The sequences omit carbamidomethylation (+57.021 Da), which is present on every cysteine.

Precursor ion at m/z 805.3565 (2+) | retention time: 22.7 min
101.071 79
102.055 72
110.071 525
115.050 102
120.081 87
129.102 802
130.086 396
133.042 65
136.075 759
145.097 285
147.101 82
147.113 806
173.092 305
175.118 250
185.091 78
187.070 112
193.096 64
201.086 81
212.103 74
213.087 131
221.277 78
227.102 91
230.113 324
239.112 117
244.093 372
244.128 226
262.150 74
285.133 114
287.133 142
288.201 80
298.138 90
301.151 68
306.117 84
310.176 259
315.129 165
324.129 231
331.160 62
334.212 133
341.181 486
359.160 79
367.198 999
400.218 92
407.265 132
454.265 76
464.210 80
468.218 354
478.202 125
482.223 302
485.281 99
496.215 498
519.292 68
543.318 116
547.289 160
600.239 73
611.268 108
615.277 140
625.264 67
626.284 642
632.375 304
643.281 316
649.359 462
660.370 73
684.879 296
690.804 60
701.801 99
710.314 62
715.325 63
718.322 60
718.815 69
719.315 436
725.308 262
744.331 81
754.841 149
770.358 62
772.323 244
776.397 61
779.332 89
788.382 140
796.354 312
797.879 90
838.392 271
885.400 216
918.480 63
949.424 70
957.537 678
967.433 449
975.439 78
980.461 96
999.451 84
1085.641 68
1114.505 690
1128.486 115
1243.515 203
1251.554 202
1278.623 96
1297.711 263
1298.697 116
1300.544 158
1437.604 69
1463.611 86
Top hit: TAGEHFELNEDGYK
Est. probability: 99%
Next best: nothing close
Mods: none
Chemical formula: C70H100N18O26
Precursor mass error: -4.5 ppm
Cleavages seen: 13 of 13
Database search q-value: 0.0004
Cleavage: one end was not made by the enzyme
Residues the ladder does not order: none
Assignments: immonium E at 102.055, immonium H at 110.071, immonium F at 120.081, y1-H2O at 129.102, y1-NH3 at 130.086, immonium Y at 136.075, a2 at 145.097, y1 at 147.113, b2 at 173.092, internal-GE at 187.070, b3-H2O at 212.103, b3 at 230.113, internal-NE at 244.093, internal-HF at 285.133, internal-GEH-H2O at 306.117, y2 at 310.176, internal-GEH at 324.129, a4 at 331.160, b4 at 359.160, y3 at 367.198, y4-H2O at 464.210, a5 at 468.218, b5-H2O at 478.202, y4 at 482.223, b5 at 496.215, y5 at 611.268, b6-H2O at 625.264, y10^2+ at 626.284, b6 at 643.281, y11^2+ at 690.804, y12-H2O^2+ at 710.314, y12^2+ at 719.315, y6 at 725.308, a7 at 744.331, y13^2+ at 754.841, b7 at 772.323, precursor-H2O^2+ at 796.354, y7 at 838.392, b8 at 885.400, y8-H2O at 949.424, y8 at 967.433, b9 at 999.451, y9 at 1114.505, b10 at 1128.486, b11 at 1243.515, y10 at 1251.554, b12 at 1300.544, b13 at 1463.611

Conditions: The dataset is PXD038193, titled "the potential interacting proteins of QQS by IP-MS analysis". Taxon: Arabidopsis thaliana. The study looks for proteins that interact with QQS in Arabidopsis anthers at flower stages 12-15. Anthers from plants overexpressing tagged QQS (35S:QQS-Flag or 35S:QQS-GFP) and from wild type were immunoprecipitated with anti-FLAG or anti-GFP and analysed by MS. Wild type serves as the background control for each tag. The sample: material: anthers; time: flower stage 12-15; genotype: QQS overexpression (35S:QQS-GFP); extract: anti-GFP immunoprecipitation. Proteins were proteolysed with trypsin. Instrument: LTQ, HCD.